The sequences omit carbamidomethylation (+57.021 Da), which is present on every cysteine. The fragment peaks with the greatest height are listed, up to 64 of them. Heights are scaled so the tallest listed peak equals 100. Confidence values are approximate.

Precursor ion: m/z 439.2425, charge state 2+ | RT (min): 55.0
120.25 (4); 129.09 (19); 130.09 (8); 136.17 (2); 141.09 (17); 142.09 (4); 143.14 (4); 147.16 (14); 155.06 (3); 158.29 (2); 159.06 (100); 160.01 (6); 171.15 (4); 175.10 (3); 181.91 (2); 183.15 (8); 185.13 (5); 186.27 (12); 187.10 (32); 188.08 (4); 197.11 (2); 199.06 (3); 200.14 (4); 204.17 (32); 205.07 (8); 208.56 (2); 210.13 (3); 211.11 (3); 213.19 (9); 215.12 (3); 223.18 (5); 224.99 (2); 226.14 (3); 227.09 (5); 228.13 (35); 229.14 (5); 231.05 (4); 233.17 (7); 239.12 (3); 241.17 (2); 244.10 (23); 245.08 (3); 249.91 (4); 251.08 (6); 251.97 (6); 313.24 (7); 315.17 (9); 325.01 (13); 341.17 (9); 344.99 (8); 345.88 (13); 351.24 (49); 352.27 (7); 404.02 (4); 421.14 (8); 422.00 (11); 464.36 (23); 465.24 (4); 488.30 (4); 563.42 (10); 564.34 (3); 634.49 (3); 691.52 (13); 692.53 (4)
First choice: DAGAVLFGK
Match confidence: almost certain, 99%
Elemental formula: C40H64N10O12
Monoisotopic mass: 876.4705 Da
Explained intensity: 55%
Neutral mass: 876.470 Da
Residues whose order the peaks leave open: D1-A2
What each peak is: 129.09: y1-H2O, 147.16: y1, 159.06: a2, 187.10: b2, 204.17: y2, 226.14: b3-H2O, 244.10: b3, 315.17: b4, 351.24: y3, 352.27: y3+i, 464.36: y4, 465.24: y4+i, 563.42: y5, 564.34: y5+i, 634.49: y6, 691.52: y7, 692.53: y7+i

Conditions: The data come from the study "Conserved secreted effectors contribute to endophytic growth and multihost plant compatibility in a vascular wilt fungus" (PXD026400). The biological source of the sample is Fusarium oxysporum f. sp. lycopersici 4287. Sample conditions: strain: 4287; extract: secreted proteins, 3 kDa cutoff concentrate, in-gel trypsin digest. The proteins underwent trypsin digestion. Analysis was carried out on LTQ Orbitrap Elite. Fragments were measured at unit resolution, so match them within 0.5 m/z.